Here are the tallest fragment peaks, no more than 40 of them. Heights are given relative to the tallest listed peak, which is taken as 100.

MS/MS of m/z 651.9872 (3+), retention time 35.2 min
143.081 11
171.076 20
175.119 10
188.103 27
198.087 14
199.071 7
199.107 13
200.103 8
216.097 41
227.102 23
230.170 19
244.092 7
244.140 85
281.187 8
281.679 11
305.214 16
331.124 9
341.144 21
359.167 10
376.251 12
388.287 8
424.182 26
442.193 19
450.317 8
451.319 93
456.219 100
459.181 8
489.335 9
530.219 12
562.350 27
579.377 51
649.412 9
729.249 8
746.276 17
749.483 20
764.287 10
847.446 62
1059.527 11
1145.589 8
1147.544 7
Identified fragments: 451.319 [y1]; 579.377 [y2]; 749.483 [y4]; 216.097 [b2]; 331.124 [b3]; 459.181 [b4]; 530.219 [b5]; 764.287 [b7]; 562.350 [y2-NH3]; 281.679 [y2-NH3++]; 198.087 [b2-H2O]; 199.071 [b2-NH3]; 746.276 [b7-H2O]; 188.103 [a2]; 341.144 [int(PEN)]; 442.193 [int(PENT)]; 305.214 [tag ion]
Call: NTDQASM[Oxidation]PENTVAQK[TMTpro] (very high)
Calculated mass: 1952.9434 Da | Organism: Homo sapiens | Order not shown by the fragments: N1-T2, S6-M7, P8-T11, V12-A13

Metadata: Material from Homo sapiens was analysed. The digesting enzyme was trypsin. Fragment spectra were generated by HCD and measured on Orbitrap Exploris 480.